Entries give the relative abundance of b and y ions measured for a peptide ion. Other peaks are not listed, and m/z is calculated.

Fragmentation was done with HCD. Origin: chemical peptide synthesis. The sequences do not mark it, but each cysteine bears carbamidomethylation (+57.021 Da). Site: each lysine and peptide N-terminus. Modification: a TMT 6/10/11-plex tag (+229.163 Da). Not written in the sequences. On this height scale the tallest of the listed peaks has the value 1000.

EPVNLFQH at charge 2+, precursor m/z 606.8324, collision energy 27
156.0768 ... 1000 [y1]; 284.1353 ... 190 [y2]; 359.2128 ... 210 [b1]; 431.2037 ... 110 [y3]; 456.2656 ... 10 [b2]; 544.2878 ... 30 [y4]; 555.3340 ... 90 [b3]; 658.3307 ... 20 [y5]; 669.3769 ... 350 [b4]; 782.4610 ... 510 [b5];
854.4519 ... 100 [y7]; 929.5294 ... 590 [b6]; 1057.5880 ... 770 [b7]

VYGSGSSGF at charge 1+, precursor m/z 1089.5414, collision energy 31
166.0863 ... 10 [y1]; 223.1077 ... 30 [y2]; 310.1397 ... 20 [y3]; 329.2386 ... 1000 [b1]; 397.1718 ... 10 [y4]; 454.1932 ... 30 [y5]; 492.3019 ... 710 [b2]; 541.2253 ... 40 [y6]; 549.3234 ... 450 [b3]; 598.2467 ... 40 [y7];
636.3555 ... 440 [b4]; 693.3769 ... 330 [b5]; 761.3101 ... 250 [y8]; 780.4089 ... 490 [b6]; 867.4410 ... 370 [b7]; 924.4624 ... 250 [b8]

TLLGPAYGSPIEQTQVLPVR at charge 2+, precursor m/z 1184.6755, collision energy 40
175.1190 ... 210 [y1]; 331.2179 ... 880 [b1]; 371.2401 ... 230 [y3]; 444.3019 ... 1000 [b2]; 484.3242 ... 80 [y4]; 557.3860 ... 510 [b3]; 583.3926 ... 60 [y5]; 614.4075 ... 350 [b4]; 711.4512 ... 70 [y6]; 782.4974 ... 160 [b6];
812.4988 ... 60 [y7]; 940.5574 ... 150 [y8]; 945.5607 ... 110 [b7]; 1002.5822 ... 80 [b8]; 1069.6000 ... 90 [y9]; 1089.6141 ... 150 [b9]; 1279.7368 ... 220 [y11]; 1299.7510 ... 30 [b11]; 1366.7689 ... 70 [y12]; 1423.7904 ... 160 [y13];
1754.9436 ... 130 [y16]; 1811.9650 ... 180 [y17]; 1925.0491 ... 60 [y18]

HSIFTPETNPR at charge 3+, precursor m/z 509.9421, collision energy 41
175.1190 ... 100 [y1]; 184.1182 ... 90 [b1(2+)]; 227.6342 ... 170 [b2(2+)]; 272.1717 ... 220 [y2]; 284.1762 ... 60 [b3(2+)]; 357.1825 ... 120 [y6(2+)]; 367.2291 ... 500 [b1]; 386.2146 ... 60 [y3]; 454.2611 ... 1000 [b2]; 487.2623 ... 500 [y4];
567.3452 ... 480 [b3]; 616.3049 ... 380 [y5]; 713.3577 ... 830 [y6]; 814.4053 ... 90 [y7]; 961.4738 ... 60 [y8]

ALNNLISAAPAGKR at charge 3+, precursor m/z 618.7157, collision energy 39
175.1190 ... 300 [y1]; 266.6920 ... 10 [y2(2+)]; 295.2028 ... 30 [y3(2+)]; 301.2073 ... 550 [b1]; 330.7213 ... 20 [y4(2+)]; 379.2477 ... 510 [y5(2+)]; 414.2914 ... 270 [b2]; 414.7663 ... 180 [y6(2+)]; 450.2849 ... 100 [y7(2+)]; 493.8009 ... 190 [y8(2+)];
528.3343 ... 380 [b3]; 550.3429 ... 120 [y9(2+)]; 589.3983 ... 30 [y3]; 606.8849 ... 60 [y10(2+)]; 642.3773 ... 1000 [b4]; 660.4354 ... 40 [y4]; 663.9064 ... 60 [y11(2+)]; 720.9279 ... 90 [y12(2+)]; 755.4613 ... 430 [b5]; 757.4882 ... 380 [y5];
777.4699 ... 90 [y13(2+)]; 828.5253 ... 110 [y6]; 840.5141 ... 110 [b13(2+)]; 868.5453 ... 80 [b6]; 899.5624 ... 90 [y7]; 955.5774 ... 50 [b7]; 986.5944 ... 300 [y8]; 1026.6145 ... 30 [b8]; 1097.6516 ... 40 [b9]; 1099.6785 ... 100 [y9];
1212.7626 ... 20 [y10]

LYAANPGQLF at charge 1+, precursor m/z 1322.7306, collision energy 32
279.1703 ... 20 [y2]; 343.2543 ... 190 [b1]; 506.3176 ... 280 [b2]; 561.3031 ... 170 [y5]; 577.3547 ... 420 [b3]; 648.3918 ... 520 [b4]; 675.3461 ... 30 [y6]; 762.4348 ... 1000 [b5]; 859.4875 ... 30 [b6]; 916.5090 ... 120 [b7];
1044.5675 ... 250 [b8]; 1157.6516 ... 120 [b9]

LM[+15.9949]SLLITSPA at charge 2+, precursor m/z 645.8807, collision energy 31
187.1077 ... 1000 [y2]; 274.1397 ... 150 [y3]; 343.2543 ... 10 [b1]; 375.1874 ... 10 [y4]; 490.2897 ... 10 [b2]; 577.3217 ... 30 [b3]; 690.4058 ... 210 [b4]; 803.4898 ... 420 [b5]; 916.5739 ... 220 [b6]; 1017.6216 ... 130 [b7];
1104.6536 ... 110 [b8]

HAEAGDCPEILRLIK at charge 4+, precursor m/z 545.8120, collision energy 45
184.1182 ... 240 [b1(2+)]; 219.6367 ... 140 [b2(2+)]; 284.1581 ... 360 [b3(2+)]; 319.6766 ... 140 [b4(2+)]; 348.1873 ... 70 [b5(2+)]; 367.2291 ... 1000 [b1]; 376.2757 ... 310 [y1]; 379.7761 ... 30 [y4(2+)]; 404.2743 ... 10 [y8(3+)]; 405.7008 ... 80 [b6(2+)];
436.3181 ... 70 [y5(2+)]; 438.2662 ... 450 [b2]; 489.3598 ... 170 [y2]; 492.8602 ... 240 [y6(2+)]; 557.3815 ... 230 [y7(2+)]; 567.3088 ... 370 [b3]; 602.4438 ... 180 [y3]; 605.9079 ... 540 [y8(2+)]; 638.3459 ... 80 [b4]; 685.9232 ... 160 [y9(2+)];
695.3674 ... 70 [b5]; 743.4366 ... 20 [y10(2+)]; 758.5450 ... 10 [y4]; 771.9474 ... 40 [y11(2+)]; 807.4659 ... 20 [y12(2+)]; 810.3943 ... 220 [b6]; 871.6290 ... 10 [y5]

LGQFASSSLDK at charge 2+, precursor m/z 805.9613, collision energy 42
343.2543 ... 390 [b1]; 376.2757 ... 1000 [y1]; 400.2757 ... 300 [b2]; 491.3027 ... 180 [y2]; 528.3343 ... 470 [b3]; 604.3867 ... 70 [y3]; 675.4027 ... 230 [b4]; 691.4188 ... 90 [y4]; 746.4398 ... 150 [b5]; 778.4508 ... 80 [y5];
833.4719 ... 90 [b6]; 865.4828 ... 110 [y6]; 920.5039 ... 60 [b7]; 936.5200 ... 80 [y7]; 1007.5359 ... 60 [b8]; 1083.5884 ... 50 [y8]; 1120.6200 ... 10 [b9]; 1235.6470 ... 80 [b10]; 1268.6685 ... 40 [y10]

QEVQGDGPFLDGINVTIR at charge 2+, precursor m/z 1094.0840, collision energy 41
175.1190 ... 370 [y1]; 288.2030 ... 80 [y2]; 358.2288 ... 550 [b1]; 389.2507 ... 60 [y3]; 487.2714 ... 940 [b2]; 586.3398 ... 340 [b3]; 602.3621 ... 50 [y5]; 714.3984 ... 230 [b4]; 771.4199 ... 70 [b5]; 772.4676 ... 1000 [y7];
886.4468 ... 290 [b6]; 943.4683 ... 180 [b7]; 1000.5786 ... 30 [y9]; 1187.5895 ... 30 [b9]; 1244.6997 ... 40 [y11]; 1301.7212 ... 290 [y12]

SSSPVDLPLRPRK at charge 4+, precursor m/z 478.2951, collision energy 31
317.2022 ... 10 [b1]; 332.5607 ... 60 [y6(3+)]; 370.2554 ... 1000 [y7(3+)]; 404.2343 ... 20 [b2]; 408.5977 ... 20 [y8(3+)]; 449.8110 ... 10 [y5(2+)]; 473.9714 ... 30 [y10(3+)]; 491.2663 ... 260 [b3]; 498.3374 ... 220 [y6(2+)]; 554.8795 ... 90 [y7(2+)];
612.3929 ... 150 [y8(2+)]; 661.9271 ... 20 [y9(2+)]; 687.3875 ... 20 [b5]; 710.4535 ... 20 [y10(2+)]; 802.4144 ... 420 [b6]